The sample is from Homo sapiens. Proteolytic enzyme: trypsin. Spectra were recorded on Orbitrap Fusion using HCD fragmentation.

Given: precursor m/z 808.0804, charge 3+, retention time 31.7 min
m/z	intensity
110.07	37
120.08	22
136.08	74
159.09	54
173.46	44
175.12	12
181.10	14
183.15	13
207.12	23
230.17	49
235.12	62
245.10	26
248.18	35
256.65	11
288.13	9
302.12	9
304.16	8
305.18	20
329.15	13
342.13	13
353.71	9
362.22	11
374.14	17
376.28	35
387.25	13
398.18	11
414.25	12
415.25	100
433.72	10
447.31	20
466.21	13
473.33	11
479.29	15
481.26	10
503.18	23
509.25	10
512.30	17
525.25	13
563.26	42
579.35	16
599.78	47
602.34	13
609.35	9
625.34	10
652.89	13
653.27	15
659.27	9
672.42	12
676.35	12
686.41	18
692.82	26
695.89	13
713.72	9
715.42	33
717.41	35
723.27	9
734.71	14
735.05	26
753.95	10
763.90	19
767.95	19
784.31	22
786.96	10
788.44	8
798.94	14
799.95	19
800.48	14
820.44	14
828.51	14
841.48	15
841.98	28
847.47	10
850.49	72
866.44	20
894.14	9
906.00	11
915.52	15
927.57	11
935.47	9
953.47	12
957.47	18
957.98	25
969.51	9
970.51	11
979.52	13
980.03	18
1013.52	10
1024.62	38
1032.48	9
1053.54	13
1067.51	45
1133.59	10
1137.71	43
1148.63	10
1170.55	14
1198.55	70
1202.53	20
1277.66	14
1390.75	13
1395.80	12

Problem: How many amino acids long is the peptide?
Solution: It has 18 residues.

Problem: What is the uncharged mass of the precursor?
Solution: Applying (m/z − 1.00728) × 3 yields 2421.219 Da.

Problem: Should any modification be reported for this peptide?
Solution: Yes - oxidation on M4 and a TMT 6/10/11-plex tag on K12.

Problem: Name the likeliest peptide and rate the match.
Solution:
1. YGPM[+15.9949]EEPLVIEK[+229.1629]DLPHYF (95%)

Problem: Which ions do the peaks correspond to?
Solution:
* 110.07 = H immonium
* 120.08 = F immonium
* 136.08 = Y immonium
* 230.17 = whole tag
* 302.12 = internal-GPM[+15.9949]
* 329.15 = y2
* 374.14 = internal-PM[+15.9949]E
* 398.18 = internal-PHY
* 466.21 = y3
* 503.18 = internal-PM[+15.9949]EE
* 563.26 = y4
* 602.34 = internal-EK[+229.1629]D
* 659.27 = b6-CH4SO
* 676.35 = y5
* 695.89 = y9 2+
* 715.42 = internal-IEK[+229.1629]D
* 723.27 = b6
* 734.71 = y16 3+
* 735.05 = y16 3+ iso1
* 841.48 = y12-H2O 2+
* 841.98 = y12-NH3 2+
* 850.49 = y12 2+
* 906.00 = y13-H2O 2+
* 970.51 = b15-NH3 2+
* 979.52 = y14 2+
* 980.03 = y14 2+ iso1
* 1032.48 = b9
* 1148.63 = y7
* 1277.66 = y8
* 1390.75 = y9